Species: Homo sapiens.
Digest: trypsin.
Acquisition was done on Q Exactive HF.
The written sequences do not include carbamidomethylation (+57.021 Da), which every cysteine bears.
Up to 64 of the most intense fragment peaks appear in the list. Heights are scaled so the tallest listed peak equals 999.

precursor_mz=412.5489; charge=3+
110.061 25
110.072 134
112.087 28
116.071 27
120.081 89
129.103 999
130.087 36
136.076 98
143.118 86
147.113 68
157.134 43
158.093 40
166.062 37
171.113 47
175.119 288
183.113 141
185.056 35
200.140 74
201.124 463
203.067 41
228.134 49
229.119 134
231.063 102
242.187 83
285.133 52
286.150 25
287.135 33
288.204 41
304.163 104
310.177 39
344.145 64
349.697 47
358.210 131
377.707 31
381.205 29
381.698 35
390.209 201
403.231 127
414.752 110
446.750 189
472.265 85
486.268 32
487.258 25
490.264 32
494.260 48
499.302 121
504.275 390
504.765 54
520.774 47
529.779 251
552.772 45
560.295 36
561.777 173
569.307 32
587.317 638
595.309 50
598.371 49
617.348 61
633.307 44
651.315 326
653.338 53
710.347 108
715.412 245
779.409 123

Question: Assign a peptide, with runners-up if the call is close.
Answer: LDDLKM[Oxidation]TVER 0.99

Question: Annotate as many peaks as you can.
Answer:
y5-CH4SO+: 587.317
a2+: 201.124
y4+: 504.275
y5+: 651.315
y1+: 175.119
y9-CH4SO++: 529.779
y6-CH4SO+: 715.412
y6++: 390.209
y7++: 446.750
y9++: 561.777
b2+: 229.119
y6-CH4SO++: 358.210
y3+: 403.231
y6+: 779.409
y7-CH4SO++: 414.752
y2+: 304.163
b3+: 344.145
y9-H2O++: 552.772
y5-H2O+: 633.307
y1-NH3+: 158.093
y6-NH3++: 381.698
y2-NH3+: 287.135
y4-H2O+: 486.268
y6-H2O++: 381.205
imm(R-NH3): 112.087
y2-H2O+: 286.150

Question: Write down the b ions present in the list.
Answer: b2 and b3.

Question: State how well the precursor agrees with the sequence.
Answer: Theory gives m/z 412.5482; the error is then +1.7 ppm.

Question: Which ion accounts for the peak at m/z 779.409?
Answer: At m/z 779.409: y6+, corresponding to the last 6 residues (KMTVER), charge 1+.

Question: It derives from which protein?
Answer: Laminin subunit gamma-2 (LAMC2, Q13753), residues 695 to 704.